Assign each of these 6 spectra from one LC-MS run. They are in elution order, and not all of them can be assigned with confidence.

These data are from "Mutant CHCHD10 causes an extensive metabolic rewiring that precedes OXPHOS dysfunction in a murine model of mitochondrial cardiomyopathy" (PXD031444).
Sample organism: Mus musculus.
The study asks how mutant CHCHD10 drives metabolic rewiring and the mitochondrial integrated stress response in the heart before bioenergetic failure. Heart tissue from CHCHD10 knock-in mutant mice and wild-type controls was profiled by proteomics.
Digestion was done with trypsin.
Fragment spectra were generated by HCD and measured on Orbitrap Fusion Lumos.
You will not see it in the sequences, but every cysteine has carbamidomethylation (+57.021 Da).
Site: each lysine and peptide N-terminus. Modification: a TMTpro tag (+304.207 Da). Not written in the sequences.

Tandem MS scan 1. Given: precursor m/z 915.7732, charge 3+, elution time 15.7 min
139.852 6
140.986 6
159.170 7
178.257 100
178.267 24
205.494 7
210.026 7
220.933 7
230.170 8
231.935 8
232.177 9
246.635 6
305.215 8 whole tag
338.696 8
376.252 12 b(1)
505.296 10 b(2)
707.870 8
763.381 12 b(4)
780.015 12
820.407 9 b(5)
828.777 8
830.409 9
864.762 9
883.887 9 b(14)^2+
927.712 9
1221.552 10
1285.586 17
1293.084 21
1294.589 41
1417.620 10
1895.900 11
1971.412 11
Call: AEEEGGSEEEGSDRSPQESK
Confidence: 0.80
Observed mass: 2744.298 Da

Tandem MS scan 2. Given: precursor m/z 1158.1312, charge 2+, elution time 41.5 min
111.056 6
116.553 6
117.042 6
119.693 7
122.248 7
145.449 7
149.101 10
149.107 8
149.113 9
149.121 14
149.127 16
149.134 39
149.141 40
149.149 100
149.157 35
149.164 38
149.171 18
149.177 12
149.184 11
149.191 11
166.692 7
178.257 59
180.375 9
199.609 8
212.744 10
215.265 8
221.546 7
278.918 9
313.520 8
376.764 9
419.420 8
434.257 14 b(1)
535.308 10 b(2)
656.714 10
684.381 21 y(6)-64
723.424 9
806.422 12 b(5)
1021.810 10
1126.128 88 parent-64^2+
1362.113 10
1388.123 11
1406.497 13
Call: ETGVDLTKDNM[Oxidation]ALQR
Confidence: 0.60
Observed mass: 2314.248 Da

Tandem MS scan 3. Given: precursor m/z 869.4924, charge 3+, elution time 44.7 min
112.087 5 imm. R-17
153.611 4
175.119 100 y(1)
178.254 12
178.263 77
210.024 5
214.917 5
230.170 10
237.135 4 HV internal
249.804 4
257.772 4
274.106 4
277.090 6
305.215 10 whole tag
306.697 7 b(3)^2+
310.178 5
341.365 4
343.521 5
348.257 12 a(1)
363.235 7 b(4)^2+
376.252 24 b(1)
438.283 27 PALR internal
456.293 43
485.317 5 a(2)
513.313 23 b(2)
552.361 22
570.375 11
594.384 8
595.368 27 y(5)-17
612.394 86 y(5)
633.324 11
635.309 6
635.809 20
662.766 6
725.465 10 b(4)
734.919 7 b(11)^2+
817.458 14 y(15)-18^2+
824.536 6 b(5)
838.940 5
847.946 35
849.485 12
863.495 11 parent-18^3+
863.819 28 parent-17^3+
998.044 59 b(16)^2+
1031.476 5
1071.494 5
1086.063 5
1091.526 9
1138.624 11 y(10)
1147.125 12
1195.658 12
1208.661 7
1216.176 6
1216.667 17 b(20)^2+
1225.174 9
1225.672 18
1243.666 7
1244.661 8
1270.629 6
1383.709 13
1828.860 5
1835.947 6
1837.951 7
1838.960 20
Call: AHVIVMAATNRPNSIDPALRR
Confidence: 0.90
Observed mass: 2605.455 Da
Residues the ladder does not order: M6-R11, P12-D16, P17-R20

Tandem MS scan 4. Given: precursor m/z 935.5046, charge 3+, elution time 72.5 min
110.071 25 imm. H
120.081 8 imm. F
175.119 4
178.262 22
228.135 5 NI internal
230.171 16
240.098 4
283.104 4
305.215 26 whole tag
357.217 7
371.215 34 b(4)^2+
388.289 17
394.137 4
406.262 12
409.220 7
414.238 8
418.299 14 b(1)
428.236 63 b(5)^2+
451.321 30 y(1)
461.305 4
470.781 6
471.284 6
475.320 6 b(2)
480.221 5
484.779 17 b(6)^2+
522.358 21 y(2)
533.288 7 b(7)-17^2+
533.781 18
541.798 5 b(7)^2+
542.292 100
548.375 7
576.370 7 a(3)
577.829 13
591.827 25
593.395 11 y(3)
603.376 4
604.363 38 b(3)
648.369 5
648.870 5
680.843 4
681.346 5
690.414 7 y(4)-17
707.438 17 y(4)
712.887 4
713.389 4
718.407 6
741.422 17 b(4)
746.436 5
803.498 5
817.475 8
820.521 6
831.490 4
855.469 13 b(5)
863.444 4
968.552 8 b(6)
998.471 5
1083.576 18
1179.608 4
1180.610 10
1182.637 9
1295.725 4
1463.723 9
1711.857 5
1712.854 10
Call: LGEHNINVLEGNEQFVNAAK
Confidence: 0.90
Observed mass: 2803.492 Da
Residues the ladder does not order: V8-V16

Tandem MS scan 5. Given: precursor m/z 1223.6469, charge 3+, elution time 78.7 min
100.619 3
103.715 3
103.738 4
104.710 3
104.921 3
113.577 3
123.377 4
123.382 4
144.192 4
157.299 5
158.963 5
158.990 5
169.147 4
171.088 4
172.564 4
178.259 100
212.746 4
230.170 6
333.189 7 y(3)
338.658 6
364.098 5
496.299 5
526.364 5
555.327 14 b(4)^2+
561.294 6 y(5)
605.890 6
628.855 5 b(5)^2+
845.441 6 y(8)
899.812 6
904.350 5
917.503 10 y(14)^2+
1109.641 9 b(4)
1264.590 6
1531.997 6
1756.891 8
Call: KQEDFMTTMDANEEKINAVVETGR
Confidence: 0.90
Observed mass: 3667.919 Da
Residues the ladder does not order: K1-D4, M6-D10, A11-I16, N17-V19, V20-E21, T22-R24

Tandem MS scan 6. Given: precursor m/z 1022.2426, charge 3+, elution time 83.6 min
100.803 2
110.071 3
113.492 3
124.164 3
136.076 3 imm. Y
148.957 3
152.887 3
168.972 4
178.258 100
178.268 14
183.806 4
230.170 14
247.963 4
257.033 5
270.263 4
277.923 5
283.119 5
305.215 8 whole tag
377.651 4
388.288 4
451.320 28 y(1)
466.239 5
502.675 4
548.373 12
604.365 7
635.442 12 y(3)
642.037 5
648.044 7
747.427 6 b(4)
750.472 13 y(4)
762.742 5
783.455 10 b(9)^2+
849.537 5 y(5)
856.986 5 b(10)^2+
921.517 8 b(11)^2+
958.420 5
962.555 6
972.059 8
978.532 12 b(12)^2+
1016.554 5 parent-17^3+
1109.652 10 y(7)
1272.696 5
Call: EVDVEKVSAFENPYVDAIK
Confidence: 0.99
Observed mass: 3063.706 Da
Residues the ladder does not order: E1-V4, E5-A9, P13-Y14, A17-I18